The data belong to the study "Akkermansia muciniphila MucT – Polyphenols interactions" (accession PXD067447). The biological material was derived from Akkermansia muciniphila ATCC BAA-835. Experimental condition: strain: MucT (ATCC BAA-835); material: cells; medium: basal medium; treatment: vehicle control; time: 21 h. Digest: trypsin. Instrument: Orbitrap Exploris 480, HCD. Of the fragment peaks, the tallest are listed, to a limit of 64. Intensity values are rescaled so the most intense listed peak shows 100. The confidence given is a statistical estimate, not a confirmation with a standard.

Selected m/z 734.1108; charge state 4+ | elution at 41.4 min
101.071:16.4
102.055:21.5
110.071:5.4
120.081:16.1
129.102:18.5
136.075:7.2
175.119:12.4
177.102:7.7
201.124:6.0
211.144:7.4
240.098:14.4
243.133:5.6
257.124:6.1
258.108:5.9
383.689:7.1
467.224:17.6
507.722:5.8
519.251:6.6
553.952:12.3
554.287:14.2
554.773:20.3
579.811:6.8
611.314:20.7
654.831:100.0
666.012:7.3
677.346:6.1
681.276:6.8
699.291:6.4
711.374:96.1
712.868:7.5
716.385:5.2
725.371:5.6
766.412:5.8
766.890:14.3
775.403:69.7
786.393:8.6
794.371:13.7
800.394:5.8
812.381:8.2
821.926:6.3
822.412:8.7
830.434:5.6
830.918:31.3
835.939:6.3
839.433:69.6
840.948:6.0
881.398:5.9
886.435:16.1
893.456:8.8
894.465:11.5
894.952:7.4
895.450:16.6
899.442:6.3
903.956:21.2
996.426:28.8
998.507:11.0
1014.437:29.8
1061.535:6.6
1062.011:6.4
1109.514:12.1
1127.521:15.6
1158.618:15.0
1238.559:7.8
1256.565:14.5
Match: ETETHTISDLEQQLSLAVAREDYER, probability 99%
Mods: none
Explained intensity: 74%
Cleavages seen: 14 of 24
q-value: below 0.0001
Protein: UvrB/UvrC protein (Amuc_0057, B2ULB4)
Protein positions: 138-162
Organism: Akkermansia muciniphila
Peak identities:
* 654.83 = y11^2
* 711.37 = y12^2
* 775.40 = y13^2
* 839.43 = y14^2
* 830.92 = y14-17^2
* 1014.44 = b9
* 996.43 = b9-18
* 102.06 = a1
* 903.96 = y15^2
* 611.31 = y10^2
* 554.77 = y9^2
* 467.22 = y3
* 101.07 = Imm-Q
* 1127.52 = b10
* 1256.57 = b11
* 240.10 = EQ-18 internal
* 766.89 = y13-17^2
* 794.37 = b7-18
* 175.12 = y1
* 1109.51 = b10-18
* 998.51 = b18^2
* 812.38 = b7
* 1238.56 = b11-18
* 894.95 = y15-18^2
* 136.08 = Imm-Y
* 519.25 = y8^2
* 1061.54 = y18^2
* 699.29 = b6
* 257.12 = QQ internal
* 201.12 = IS internal
* 881.40 = b8-18
* 258.11 = EQ internal
* 507.72 = b9^2
* 830.43 = y14-18^2
* 243.13 = LE internal
* 110.07 = Imm-H